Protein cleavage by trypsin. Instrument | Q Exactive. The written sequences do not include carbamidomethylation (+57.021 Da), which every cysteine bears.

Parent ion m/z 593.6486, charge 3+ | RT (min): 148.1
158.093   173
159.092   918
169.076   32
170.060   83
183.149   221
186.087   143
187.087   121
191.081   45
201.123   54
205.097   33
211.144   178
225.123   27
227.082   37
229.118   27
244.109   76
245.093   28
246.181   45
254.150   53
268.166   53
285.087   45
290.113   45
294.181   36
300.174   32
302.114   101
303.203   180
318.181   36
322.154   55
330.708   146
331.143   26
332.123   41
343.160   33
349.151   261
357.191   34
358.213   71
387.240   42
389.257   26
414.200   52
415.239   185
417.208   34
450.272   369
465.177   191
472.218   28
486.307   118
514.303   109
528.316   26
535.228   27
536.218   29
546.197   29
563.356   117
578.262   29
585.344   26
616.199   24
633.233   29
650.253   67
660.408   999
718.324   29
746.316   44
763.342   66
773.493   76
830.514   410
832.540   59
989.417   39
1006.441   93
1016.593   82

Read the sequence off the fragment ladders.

Precursor record: m/z 593.6486 | charge 3+ | neutral mass 1777.924 Da.

From the C-terminus, the y series, with water plus one proton (19.018) as its origin:
y2 246.181: +227.163 = a gap that may be K + V (this step gives no order)
y3 303.203: +57.022 = G
y4 450.272: +147.069 = F
y5 563.356: +113.084 = L/I
y6 660.408: +97.052 = P
y7 773.493: +113.085 = L/I
y8 830.514: +57.021 = G
y9 1016.593: +186.079 = W
Beyond the last y ion, up to the whole peptide (MH+): 762.34 = a gap of unknown composition

For the b series, read from the N-terminus and start from a proton (1.007):
b2 186.087: +185.080 = a gap that may be A + N, or G + Q (this step gives no order)
b3 349.151: +163.064 = Y
b4 535.228: +186.077 = W
b5 650.253: +115.025 = D
b6 763.342: +113.089 = L/I
b8 1006.441: +243.099 = a gap that may be D + Q, or E + N, or G + W (this step gives no order)

Reading, N- to C-terminus: [185.080 Da]YWDLWGLPLFG[227.163 Da] (unresolved stretches are given as masses). L is written for L/I.

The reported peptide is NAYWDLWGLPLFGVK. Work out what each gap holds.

NA weighs 185.080, for the gap of 185.080.
VK weighs 227.163, for the gap of 227.163.
Total: 1777.919 Da calculated, 1777.924 Da from the precursor.

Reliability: 0.99
Peak annotations:
158.093: a2
159.092: imm W
183.149: int LP-CO
186.087: b2
201.123: int DL-CO
205.097: int FG
211.144: int LP
229.118: int DL
244.109: int WG
246.181: y2
268.166: int GLP
302.114: int WD
303.203: y3
318.181: int LFG
330.708: y6++
331.143: b3-H2O
332.123: b3-NH3
349.151: b3
357.191: int LWG
358.213: int PLF
450.272: y4
465.177: int YWD
472.218: int DLWG
514.303: int PLFGV
535.228: b4
563.356: y5
578.262: int YWDL
633.233: b5-NH3
650.253: b5
660.408: y6
746.316: b6-NH3
763.342: b6
773.493: y7
830.514: y8
989.417: b8-NH3
1006.441: b8
1016.593: y9